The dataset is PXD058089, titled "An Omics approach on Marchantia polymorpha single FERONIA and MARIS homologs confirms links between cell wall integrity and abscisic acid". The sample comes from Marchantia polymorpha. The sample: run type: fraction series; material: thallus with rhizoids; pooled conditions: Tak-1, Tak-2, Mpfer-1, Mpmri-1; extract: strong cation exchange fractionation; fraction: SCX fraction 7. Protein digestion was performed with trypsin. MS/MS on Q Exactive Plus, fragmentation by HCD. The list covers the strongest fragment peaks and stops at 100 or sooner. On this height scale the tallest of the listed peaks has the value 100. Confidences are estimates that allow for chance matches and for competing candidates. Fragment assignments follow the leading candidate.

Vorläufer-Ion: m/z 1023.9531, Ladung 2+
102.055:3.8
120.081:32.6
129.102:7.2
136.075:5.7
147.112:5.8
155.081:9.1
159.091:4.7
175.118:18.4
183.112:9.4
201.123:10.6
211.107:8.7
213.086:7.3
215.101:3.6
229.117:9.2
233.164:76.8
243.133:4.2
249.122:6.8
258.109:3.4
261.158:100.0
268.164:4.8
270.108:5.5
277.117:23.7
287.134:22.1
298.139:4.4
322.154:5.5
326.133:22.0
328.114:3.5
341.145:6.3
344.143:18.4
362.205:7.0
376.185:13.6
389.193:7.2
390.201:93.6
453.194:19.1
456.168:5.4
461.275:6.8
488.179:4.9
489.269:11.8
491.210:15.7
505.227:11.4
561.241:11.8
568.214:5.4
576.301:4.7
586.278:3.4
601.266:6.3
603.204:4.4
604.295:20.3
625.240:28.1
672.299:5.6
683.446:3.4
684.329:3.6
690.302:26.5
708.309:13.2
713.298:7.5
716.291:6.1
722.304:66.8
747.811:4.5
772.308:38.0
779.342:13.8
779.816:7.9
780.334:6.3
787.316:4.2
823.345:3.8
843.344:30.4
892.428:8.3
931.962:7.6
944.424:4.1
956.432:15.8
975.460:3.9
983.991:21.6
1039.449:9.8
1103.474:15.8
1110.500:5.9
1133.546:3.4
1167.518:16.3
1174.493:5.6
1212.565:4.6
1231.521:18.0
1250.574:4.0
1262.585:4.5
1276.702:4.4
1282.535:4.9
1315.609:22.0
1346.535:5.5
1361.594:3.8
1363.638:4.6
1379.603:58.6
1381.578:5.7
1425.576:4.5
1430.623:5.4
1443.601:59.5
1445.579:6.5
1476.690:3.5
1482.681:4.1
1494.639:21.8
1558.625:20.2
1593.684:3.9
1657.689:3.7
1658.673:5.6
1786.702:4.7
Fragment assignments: [(175.118, "y1 +R"), (322.154, "y2 +M[Oxidation]"), (453.194, "y3 +M"), (568.214, "y4 +D"), (625.240, "y5 +G"), (772.308, "y6 +F"), (843.344, "y7 +A"), (956.432, "y8 +L"), (1174.493, "y10 +AM[Oxidation]"), (1231.521, "y11 +G"), (1346.535, "y12 +D"), (1443.601, "y13 +P"), (722.304, "y13^2+"), (1558.625, "y14 +D"), (779.816, "y14^2+"), (1657.689, "y15 +V"), (261.158, "b2 +LF"), (390.201, "b3 +E"), (489.269, "b4 +V"), (604.295, "b5 +D"), (944.424, "b9"), (389.193, "y3-64"), (561.241, "y5-64"), (708.309, "y6-64"), (779.342, "y7-64"), (892.428, "y8-64"), (1110.500, "y10-64"), (1167.518, "y11-64"), (1379.603, "y13-64"), (690.302, "y13-64^2+"), (713.298, "y13-18^2+"), (233.164, "a2"), (362.205, "a3"), (461.275, "a4"), (576.301, "a5"), (201.123, "int EV-28"), (211.107, "int EV-18"), (213.086, "int DP"), (215.101, "int VD"), (229.117, "int EV"), (249.122, "int FE-28"), (270.108, "int PDG"), (277.117, "int FE"), (326.133, "int EVD-18"), (328.114, "int DPD"), (341.145, "int PDGA"), (344.143, "int EVD"), (376.185, "int FEV"), (488.179, "int PDGAM[Oxidation]"), (491.210, "int FEVD"), (601.266, "int PDGAM[Oxidation]L"), (102.055, "immonium E"), (120.081, "immonium F")]
ID: LFEVDPDGAM[Oxidation]LAFGDMM[Oxidation]R - good, 90% / LFEVDPDGAM[Oxidation]LAFGDM[Oxidation]MR - speculative, 5%
Elemental formula: C88H135N21O29S3; Theoretical neutral mass: 2045.8897 Da; Precursor mass error: +1.0 ppm; Share of listed intensity explained: 76%; Cleavages seen: 16 of 17; Source protein: Acyl-[acyl-carrier-protein] desaturase (AXG93_4548s1100, A0A176W9S2); Organism: Marchantia polymorpha